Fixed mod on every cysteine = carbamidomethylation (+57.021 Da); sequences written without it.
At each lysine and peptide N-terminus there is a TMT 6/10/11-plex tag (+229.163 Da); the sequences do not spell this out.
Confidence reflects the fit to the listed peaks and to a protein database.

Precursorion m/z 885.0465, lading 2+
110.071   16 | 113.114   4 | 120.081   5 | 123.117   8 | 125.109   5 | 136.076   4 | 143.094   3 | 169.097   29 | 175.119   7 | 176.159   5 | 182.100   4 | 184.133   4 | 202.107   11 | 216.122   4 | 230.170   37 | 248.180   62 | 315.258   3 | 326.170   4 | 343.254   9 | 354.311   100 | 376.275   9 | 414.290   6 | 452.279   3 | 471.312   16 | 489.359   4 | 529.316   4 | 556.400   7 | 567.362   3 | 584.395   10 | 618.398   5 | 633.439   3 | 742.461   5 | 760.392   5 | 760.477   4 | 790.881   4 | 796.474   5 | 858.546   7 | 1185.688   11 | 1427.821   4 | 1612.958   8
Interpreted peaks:
mz,ion
230.170,tag ion
315.258,a1
343.254,b1
376.275,y1
414.290,b2
471.312,b3
489.359,y2
556.400,a4
584.395,b4
618.398,y3
796.474,b6
1185.688,y8
Leading candidate: LAGIPDLLEELK
Probability correct: 99%
Mods: only the fixed ones; Formula: C76[13C]8H143N15[15N]2O23; Calculated monoisotopic mass: 1768.0752 Da; Precursor mass error: +1.8 ppm; Share of listed intensity explained: 27%; Backbone bonds with an ion: 8 of 11; Source protein: Ankyrin repeat domain-containing protein (NEMVEDRAFT_v1g11085, A7SKB1); Organism: Nematostella vectensis

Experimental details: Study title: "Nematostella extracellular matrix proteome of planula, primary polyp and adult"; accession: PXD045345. This one is from Nematostella vectensis. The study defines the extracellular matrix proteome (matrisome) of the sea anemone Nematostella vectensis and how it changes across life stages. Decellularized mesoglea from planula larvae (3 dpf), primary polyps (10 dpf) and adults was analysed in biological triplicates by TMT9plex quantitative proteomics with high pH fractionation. Experimental condition: material: decellularized mesoglea (extracellular matrix). Protease: trypsin. Source instrument: Q Exactive.